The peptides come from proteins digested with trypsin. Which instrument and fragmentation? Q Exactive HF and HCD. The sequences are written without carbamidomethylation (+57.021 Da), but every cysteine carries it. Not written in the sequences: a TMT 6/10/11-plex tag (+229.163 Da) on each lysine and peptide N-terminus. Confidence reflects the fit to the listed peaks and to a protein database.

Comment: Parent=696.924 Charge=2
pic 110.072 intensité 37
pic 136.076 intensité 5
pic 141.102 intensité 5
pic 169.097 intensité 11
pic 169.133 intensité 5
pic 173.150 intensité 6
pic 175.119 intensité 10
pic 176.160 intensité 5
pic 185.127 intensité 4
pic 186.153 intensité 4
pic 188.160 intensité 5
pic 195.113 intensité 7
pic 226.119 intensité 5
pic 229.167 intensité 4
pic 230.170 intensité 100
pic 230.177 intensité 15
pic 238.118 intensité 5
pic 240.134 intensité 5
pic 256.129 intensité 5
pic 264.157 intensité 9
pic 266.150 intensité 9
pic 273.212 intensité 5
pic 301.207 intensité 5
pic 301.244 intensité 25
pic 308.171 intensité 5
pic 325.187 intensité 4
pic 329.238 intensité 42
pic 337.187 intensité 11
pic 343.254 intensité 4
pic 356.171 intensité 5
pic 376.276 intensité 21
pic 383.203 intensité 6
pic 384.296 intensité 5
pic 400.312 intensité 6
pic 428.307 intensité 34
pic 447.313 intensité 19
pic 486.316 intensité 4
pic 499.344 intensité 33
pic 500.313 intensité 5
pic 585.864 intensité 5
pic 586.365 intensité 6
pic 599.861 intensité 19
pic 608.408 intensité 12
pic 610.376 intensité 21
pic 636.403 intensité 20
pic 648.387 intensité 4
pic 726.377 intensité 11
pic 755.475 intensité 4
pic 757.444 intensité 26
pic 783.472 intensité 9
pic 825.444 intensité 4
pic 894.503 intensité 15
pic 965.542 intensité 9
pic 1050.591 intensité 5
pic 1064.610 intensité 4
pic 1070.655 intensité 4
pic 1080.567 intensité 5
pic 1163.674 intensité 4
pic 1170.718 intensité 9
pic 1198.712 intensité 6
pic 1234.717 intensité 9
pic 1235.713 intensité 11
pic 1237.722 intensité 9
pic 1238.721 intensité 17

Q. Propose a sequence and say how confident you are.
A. VVAHFYAK, probability 0.99

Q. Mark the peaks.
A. 376.276 is y1, 447.313 is y2, 610.376 is y3, 757.444 is y4, 894.503 is y5, 965.542 is y6, 1064.610 is y7, 329.238 is b1, 428.307 is b2, 499.344 is b3, 636.403 is b4, 783.472 is b5, 301.244 is a1, 400.312 is a2, 608.408 is a4, 755.475 is a5, 308.171 is internal VAH, 356.171 is internal AHF, 110.072 is imm H, 136.076 is imm Y, 230.170 is cleaved tag

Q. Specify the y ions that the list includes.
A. y1, y2, y3, y4, y5, y6 and y7.

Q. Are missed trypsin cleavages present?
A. None were missed.

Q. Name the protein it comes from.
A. U8 snoRNA-decapping enzyme (NUDT16, Q96DE0), residues 106 to 113.